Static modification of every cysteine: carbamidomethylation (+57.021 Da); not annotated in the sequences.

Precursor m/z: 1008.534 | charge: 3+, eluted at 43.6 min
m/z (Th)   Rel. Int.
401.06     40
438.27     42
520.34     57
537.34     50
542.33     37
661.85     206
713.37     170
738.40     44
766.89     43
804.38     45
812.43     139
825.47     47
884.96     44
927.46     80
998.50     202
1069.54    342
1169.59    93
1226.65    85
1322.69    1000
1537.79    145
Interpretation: LNPLVSSLSLYDIANTPGVAADVGH(ox)INTR, probability 0.35
Assigned peaks: 438.27 (b4), 537.34 (b5), 661.85 (y13++), 713.37 (y6), 812.43 (y7), 927.46 (y8), 998.50 (y9), 1069.54 (y10), 1322.69 (y13), 1537.79 (y15)

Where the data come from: Organism: Arabidopsis thaliana. Experimental condition: strain: Col-0; time: 2.5 weeks growth; medium: soil, 16 hour photoperiod. The peptides come from proteins digested with trypsin. The measurements were made on Q Exactive.